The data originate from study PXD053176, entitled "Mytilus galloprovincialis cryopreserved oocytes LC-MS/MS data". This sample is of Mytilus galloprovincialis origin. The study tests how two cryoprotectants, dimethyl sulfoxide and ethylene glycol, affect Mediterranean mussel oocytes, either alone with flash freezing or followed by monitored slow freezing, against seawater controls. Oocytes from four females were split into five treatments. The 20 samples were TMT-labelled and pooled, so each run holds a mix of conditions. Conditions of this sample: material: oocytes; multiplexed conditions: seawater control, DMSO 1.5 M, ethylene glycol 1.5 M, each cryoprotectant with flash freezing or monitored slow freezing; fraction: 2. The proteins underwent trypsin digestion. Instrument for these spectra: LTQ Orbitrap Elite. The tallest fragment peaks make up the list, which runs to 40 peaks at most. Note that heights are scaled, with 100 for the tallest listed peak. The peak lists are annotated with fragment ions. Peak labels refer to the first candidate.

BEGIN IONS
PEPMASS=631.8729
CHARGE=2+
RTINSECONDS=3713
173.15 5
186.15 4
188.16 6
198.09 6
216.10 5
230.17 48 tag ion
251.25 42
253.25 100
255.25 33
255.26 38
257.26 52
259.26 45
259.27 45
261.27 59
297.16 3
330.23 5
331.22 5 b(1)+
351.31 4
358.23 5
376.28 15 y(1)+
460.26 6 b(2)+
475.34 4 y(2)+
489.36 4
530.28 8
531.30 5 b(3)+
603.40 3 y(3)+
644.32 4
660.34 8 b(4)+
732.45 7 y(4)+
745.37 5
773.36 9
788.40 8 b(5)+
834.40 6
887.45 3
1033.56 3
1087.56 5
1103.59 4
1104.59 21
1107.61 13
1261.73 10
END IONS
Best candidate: (+229.16)-TEAEQVK(+229.16)
Match probability: 90%
PTMs: a TMT 6/10/11-plex tag on the N-terminus and a TMT 6/10/11-plex tag on K7; Formula: C49[13C]8H97N11[15N]2O18; Precursor error: +2.3 ppm; Share of listed intensity explained: 17%; Bonds covered: 6 of 6; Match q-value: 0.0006; Observed mass: 1261.731 Da; Stretches of unproven order: none